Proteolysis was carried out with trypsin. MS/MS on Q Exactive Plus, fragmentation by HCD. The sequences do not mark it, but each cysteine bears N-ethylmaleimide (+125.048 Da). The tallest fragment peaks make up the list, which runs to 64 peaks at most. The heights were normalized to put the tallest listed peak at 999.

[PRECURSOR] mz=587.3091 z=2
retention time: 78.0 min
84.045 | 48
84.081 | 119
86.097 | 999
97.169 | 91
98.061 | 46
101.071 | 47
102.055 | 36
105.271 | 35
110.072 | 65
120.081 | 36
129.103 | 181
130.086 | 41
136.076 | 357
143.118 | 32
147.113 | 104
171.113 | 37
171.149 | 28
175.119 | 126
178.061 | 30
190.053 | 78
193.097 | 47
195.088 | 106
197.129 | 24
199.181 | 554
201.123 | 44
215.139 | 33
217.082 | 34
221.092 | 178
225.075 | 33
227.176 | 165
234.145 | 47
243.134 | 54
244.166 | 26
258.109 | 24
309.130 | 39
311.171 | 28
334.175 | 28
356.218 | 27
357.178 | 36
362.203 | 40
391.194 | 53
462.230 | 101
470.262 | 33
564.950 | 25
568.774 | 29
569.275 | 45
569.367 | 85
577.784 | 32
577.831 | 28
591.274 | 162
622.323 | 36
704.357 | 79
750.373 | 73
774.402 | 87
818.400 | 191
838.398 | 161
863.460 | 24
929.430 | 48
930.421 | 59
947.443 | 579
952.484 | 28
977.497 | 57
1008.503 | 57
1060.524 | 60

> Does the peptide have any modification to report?
No, nothing to report.

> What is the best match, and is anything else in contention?
IIENLEASER [near certain]

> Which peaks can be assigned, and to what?
86.097 = imm. L/I, 947.443 = y8, 199.181 = a2, 818.400 = y7, 227.176 = b2, 591.274 = y5, 175.119 = y1, 462.230 = y4, 704.357 = y6, 1060.524 = y9, 930.421 = y8-17, 243.134 = int(IE), 391.194 = y3, 929.430 = y8-18, 84.045 = imm. E-18, 102.055 = imm. E, 357.178 = int(IEN), 217.082 = int(SE), 215.139 = int(IE-28), 470.262 = b4, 356.218 = b3

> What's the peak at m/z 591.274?
The signal at m/z 591.274 is annotated y5: the last 5 residues (EASER), charge 1+.

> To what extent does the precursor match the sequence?
The expected m/z is 587.3091, making the error -0.1 ppm.